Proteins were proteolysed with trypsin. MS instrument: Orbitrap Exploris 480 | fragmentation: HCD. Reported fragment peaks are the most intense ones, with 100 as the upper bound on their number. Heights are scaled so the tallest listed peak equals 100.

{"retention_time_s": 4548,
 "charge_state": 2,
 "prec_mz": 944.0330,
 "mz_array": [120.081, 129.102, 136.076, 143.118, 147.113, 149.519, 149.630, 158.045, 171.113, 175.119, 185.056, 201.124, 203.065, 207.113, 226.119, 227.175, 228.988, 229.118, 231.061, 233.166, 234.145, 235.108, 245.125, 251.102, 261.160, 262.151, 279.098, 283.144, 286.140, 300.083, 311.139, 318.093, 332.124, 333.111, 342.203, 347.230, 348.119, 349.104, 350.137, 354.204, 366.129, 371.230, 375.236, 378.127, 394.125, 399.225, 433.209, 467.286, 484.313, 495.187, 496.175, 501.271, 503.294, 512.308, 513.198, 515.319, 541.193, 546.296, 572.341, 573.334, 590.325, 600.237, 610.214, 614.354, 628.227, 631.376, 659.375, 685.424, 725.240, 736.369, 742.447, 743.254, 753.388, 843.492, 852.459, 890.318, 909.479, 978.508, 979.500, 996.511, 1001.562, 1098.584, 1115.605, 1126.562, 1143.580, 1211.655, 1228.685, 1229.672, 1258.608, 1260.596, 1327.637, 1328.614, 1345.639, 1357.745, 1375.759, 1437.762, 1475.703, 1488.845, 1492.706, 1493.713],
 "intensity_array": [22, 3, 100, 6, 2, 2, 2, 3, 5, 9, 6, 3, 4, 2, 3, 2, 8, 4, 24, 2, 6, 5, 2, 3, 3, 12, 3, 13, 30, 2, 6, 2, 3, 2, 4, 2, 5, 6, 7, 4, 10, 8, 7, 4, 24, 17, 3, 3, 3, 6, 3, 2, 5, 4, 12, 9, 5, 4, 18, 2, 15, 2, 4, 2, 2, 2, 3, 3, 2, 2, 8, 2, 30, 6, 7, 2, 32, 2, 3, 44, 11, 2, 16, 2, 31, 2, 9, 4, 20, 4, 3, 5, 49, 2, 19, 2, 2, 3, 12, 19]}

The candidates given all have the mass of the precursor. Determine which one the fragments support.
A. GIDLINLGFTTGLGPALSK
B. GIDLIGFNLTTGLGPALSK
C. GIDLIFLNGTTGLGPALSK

C; GIDLIFLNGTTGLGPALSK.

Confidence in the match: almost certain, 99%
Annotation:
m/z 120.081: imm. F
m/z 129.102: y1-H2O
m/z 143.118: a2
m/z 147.113: y1
m/z 171.113: b2
m/z 226.119: internal GPA
m/z 234.145: y2
m/z 286.140: b3
m/z 342.203: internal IDL
m/z 347.230: y3
m/z 371.230: a4
m/z 399.225: b4
m/z 484.313: a5
m/z 512.308: b5
m/z 515.319: y5
m/z 572.341: y6
m/z 659.375: b6
m/z 685.424: y7
m/z 742.447: y8
m/z 843.492: y9
m/z 1001.562: y11
m/z 1098.584: y12-NH3
m/z 1115.605: y12
m/z 1211.655: y13-NH3
m/z 1228.685: y13
m/z 1357.745: y14-H2O
m/z 1375.759: y14
m/z 1488.845: y15